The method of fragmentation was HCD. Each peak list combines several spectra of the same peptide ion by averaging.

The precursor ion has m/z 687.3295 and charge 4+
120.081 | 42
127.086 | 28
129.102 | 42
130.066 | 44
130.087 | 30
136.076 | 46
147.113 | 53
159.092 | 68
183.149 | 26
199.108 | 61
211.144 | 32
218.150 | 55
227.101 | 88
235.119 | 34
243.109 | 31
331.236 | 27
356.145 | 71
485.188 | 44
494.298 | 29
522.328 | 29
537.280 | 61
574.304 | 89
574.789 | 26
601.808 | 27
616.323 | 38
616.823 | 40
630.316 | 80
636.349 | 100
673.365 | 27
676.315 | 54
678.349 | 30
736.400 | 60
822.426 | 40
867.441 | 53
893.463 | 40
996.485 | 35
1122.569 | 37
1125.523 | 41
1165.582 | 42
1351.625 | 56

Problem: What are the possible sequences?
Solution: NATHLVWATGGGMVPEEEMNQYLAK (firm, 99%)

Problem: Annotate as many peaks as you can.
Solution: 129.102 y1-H2O+ | 130.087 y1-NH3+ | 136.076 immonium Y | 147.113 y1+ | 159.092 immonium W | 199.108 internal PE-CO | 218.150 y2+ | 227.101 internal PE | 243.109 internal NQ | 331.236 y3+ | 356.145 internal PEE | 485.188 internal PEEE | 494.298 y4+ | 537.280 b5+ | 636.349 b6+ | 676.315 y11++ | 736.400 y6+ | 822.426 b7+ | 867.441 y7+ | 893.463 b8+ | 996.485 y8+ | 1125.523 y9+ | 1165.582 b12+ | 1351.625 y11+

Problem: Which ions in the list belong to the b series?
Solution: b5, b6, b7, b8 and b12.

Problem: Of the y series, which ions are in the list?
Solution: y1, y2, y3, y4, y6, y7, y8, y9 and y11.

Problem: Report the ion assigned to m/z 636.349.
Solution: m/z 636.349 is assigned as b6+, that is, the first 6 residues (NATHLV), charge 1+.

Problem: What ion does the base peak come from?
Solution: Assignment for m/z 636.349: b6+, i.e. the first 6 residues (NATHLV), charge 1+.